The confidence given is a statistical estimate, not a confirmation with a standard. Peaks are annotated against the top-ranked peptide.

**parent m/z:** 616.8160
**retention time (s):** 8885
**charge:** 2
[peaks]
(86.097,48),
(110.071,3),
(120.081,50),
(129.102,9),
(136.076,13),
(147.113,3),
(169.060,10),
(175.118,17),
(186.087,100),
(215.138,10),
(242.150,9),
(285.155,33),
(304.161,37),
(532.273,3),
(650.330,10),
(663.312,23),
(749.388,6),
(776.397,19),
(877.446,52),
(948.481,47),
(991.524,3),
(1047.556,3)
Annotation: y1 (175.118); y2 (304.161); y4 (532.273); y5 (663.312); y6 (776.397); y7 (877.446); y8 (948.481); y9 (1047.556); b2 (186.087); b3 (285.155); b2-NH3 (169.060); internal TL (215.138); L/I immonium (86.097)
Top candidate: ANVATLMLDER
Certainty: confident, 99%
Mods: none; Chemical formula: C51H89N15O18S; Mass error: -4.6 ppm; Explained intensity: 79%; Cleavages seen: 8 of 10; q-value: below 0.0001; Protein match: endopeptidase La (PP_0680, Q88Q18); Position in protein: 720-730; Species: Pseudomonas putida; Measured neutral mass: 1231.617 Da; Stretches of unproven order: A1-N2, L8-D9

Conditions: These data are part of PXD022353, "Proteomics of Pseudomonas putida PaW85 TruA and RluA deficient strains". The sample comes from Pseudomonas putida KT2440. The digestion used trypsin. Measured on LTQ Orbitrap XL.